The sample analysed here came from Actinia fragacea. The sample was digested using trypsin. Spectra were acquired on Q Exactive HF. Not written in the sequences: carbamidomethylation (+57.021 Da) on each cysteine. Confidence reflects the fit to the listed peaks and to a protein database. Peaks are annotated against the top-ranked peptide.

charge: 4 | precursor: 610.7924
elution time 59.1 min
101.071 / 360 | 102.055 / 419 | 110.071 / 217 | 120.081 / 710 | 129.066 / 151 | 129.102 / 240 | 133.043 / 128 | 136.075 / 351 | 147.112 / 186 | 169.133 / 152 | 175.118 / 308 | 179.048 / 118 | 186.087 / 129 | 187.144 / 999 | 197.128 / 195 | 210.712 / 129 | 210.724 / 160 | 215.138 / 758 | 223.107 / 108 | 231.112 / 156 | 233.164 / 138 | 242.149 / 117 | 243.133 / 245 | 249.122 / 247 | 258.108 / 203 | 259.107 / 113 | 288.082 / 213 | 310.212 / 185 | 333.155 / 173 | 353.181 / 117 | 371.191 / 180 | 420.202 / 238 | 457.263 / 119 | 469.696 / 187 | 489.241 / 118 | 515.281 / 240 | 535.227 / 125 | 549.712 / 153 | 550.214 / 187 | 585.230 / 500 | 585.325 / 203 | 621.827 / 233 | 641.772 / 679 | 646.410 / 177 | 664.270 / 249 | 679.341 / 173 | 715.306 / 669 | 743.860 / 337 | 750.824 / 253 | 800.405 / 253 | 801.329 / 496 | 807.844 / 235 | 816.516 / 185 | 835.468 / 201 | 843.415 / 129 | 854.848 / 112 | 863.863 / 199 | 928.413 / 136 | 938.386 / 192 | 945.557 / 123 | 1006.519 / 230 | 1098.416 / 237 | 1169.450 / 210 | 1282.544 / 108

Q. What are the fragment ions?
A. y(1) +R (175.118) | y(3) +MN (420.202) | y(4) +D (535.227) | y(5) +E (664.270) | y(6) +H (801.329) | y(7) +H (938.386) | y(7)++ (469.696) | y(8) +C (1098.416) | y(8)++ (549.712) | y(9) +A (1169.450) | y(9)++ (585.230) | y(10) +L (1282.544) | y(10)++ (641.772) | y(11)++ +F (715.306) | y(12)++ +A (750.824) | y(13)++ +N (807.844) | y(15)++ +LQ (928.413) | b(2) +LT (215.138) | b(4) +IE (457.263) | b(5) +Q (585.325) | b(2)-H2O (197.128) | b(3)-H2O (310.212) | a(2) (187.144) | internal-NA (186.087) | internal-QL (242.149) | internal-IE (243.133) | internal-EQ (258.108) | internal-NAF (333.155) | internal-IEQ-H2O (353.181) | internal-IEQ (371.191) | imm Q (101.071) | imm E (102.055) | imm H (110.071) | imm F (120.081) | imm C(cam) (133.043) | y(8)++ isotope (550.214)

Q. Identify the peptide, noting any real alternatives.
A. LTIEQLQNAFLACHHEDMNR (99%)

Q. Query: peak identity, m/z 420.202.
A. The peak at m/z 420.202 is the ion y(3), which here means the last 3 residues (MNR), charge 1+.

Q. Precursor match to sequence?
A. The theoretical m/z is 610.7929, which gives an error of -0.8 ppm.

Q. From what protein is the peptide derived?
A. Uncharacterized protein LOC116294664 isoform X1 (LOC116294664, A0A6P8HZX9, Actinia tenebrosa), residues 371 to 390.